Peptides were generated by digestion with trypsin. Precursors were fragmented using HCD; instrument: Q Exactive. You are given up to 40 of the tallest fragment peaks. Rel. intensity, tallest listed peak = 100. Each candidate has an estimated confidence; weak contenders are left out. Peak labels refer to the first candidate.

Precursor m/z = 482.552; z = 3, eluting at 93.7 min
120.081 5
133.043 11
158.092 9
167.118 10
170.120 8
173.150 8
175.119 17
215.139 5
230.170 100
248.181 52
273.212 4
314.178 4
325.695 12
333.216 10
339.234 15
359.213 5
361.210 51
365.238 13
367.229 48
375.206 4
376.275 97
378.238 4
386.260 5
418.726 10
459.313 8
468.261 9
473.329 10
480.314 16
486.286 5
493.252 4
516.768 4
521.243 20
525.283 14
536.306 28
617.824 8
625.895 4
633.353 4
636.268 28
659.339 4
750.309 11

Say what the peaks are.
376.275 (y1+) | 536.306 (y2+) | 361.210 (b1+) | 521.243 (b2+) | 636.268 (b3+) | 750.309 (b4+) | 333.216 (a1+) | 133.043 (imm. C(cam)) | 230.170 (whole tag)

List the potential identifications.
[TMT6plex]-MC[Carbamidomethyl]DNC[Carbamidomethyl]C[Carbamidomethyl]K[TMT6plex], probability 98%

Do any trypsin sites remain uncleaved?
No.

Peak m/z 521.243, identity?
You are looking at b2+ at m/z 521.243, which corresponds to the first 2 residues (MC), charge 1+.